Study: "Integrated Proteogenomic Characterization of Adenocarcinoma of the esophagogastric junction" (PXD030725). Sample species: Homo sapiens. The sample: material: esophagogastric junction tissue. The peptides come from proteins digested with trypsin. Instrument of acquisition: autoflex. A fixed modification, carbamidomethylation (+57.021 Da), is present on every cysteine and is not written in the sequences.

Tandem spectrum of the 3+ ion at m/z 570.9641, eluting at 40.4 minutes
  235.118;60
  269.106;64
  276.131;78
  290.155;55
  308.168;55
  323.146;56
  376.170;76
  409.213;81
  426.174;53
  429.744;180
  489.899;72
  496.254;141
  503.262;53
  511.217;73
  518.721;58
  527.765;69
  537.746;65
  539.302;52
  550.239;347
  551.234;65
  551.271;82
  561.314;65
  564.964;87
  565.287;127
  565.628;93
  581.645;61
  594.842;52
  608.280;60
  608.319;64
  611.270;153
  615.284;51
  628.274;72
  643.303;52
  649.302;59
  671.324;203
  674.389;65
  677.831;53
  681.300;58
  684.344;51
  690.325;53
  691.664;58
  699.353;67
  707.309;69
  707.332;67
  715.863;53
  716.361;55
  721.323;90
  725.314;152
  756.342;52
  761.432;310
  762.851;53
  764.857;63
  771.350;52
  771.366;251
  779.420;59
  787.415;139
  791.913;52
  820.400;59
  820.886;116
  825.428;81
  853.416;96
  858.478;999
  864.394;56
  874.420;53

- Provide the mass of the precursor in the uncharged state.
  1709.870 Da; that is (m/z − 1.00728) times 3.

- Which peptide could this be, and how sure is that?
  HGLTSDNKPSLSWLR (very high)

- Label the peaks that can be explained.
  290.155 -> b3-H2O | 308.168 -> b3 | 409.213 -> b4 | 429.744 -> y7^2+ | 496.254 -> b5 | 561.314 -> y4 | 564.964 -> prec-H2O^3+ | 565.287 -> prec-NH3^3+ | 608.319 -> y10^2+ | 611.270 -> b6 | 674.389 -> y5 | 707.309 -> b7-H2O | 725.314 -> b7 | 761.432 -> y6 | 787.415 -> y14^2+ | 853.416 -> b8 | 858.478 -> y7

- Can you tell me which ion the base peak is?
  Ion: y7. m/z: 858.478. Corresponds to the last 7 residues (PSLSWLR), charge 1+.

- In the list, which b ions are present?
  b3, b4, b5, b6, b7 and b8.